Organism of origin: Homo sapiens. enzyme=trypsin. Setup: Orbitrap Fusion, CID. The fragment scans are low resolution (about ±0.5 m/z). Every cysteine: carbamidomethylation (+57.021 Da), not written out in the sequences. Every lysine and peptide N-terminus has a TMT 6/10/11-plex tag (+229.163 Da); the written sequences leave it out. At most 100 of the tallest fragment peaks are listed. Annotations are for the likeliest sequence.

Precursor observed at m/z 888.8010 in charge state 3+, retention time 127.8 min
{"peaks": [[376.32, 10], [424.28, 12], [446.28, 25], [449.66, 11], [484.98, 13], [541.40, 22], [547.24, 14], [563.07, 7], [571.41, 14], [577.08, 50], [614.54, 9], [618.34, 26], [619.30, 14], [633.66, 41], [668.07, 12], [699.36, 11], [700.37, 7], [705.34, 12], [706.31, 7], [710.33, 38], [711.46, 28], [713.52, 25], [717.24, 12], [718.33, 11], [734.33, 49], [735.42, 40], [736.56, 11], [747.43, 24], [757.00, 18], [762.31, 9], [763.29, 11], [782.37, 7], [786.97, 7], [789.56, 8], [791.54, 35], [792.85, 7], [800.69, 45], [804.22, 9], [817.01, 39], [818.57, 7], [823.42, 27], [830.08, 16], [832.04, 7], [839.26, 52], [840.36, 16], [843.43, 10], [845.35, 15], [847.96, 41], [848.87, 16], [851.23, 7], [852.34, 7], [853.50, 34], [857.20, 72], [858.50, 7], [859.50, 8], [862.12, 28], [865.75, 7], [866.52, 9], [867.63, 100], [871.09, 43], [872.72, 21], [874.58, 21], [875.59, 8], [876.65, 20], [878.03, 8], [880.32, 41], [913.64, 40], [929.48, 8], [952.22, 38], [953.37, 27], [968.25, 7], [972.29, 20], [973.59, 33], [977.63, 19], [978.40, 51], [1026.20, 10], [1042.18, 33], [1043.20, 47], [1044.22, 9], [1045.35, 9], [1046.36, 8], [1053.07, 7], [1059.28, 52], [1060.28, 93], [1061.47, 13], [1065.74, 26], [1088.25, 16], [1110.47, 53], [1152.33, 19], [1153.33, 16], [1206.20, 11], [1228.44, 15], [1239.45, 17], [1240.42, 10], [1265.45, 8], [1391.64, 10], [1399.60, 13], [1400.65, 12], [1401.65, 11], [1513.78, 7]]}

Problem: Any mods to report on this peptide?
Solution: Nope.

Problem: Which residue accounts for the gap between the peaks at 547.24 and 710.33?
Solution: That is a gap of 163.09, so it matches tyrosine (Y) (residue mass 163.06).

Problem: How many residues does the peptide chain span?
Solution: A total of 22 residues.

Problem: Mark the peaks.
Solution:
mz,ion
446.28,y4
547.24,y5
710.33,y6
839.26,y7
952.22,y8
1239.45,y11
1399.60,y12
792.85,y14 2+
968.25,b7
484.98,b7 2+
541.40,b8 2+
1265.45,b10
633.66,b10 2+
713.52,b11 2+
800.69,b13 2+
857.20,b14 2+
913.64,b15 2+
978.40,b16 2+
1059.28,b17 2+
1110.47,b18 2+
847.96,b14-H2O 2+
577.08,b9 2+ or y10 2+
757.00,y13 2+ or b12 2+
1152.33,y10 or b9
840.36,y7 isotope
953.37,y8 isotope
1240.42,y11 isotope
1400.65,y12 isotope

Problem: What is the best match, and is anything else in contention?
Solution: SRTPPEAIALCSSLLEYTPSSR [0.99]

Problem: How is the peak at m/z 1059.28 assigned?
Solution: The peak at m/z 1059.28 is b17 2+: the first 17 residues (SRTPPEAIALCSSLLEY), charge 2+.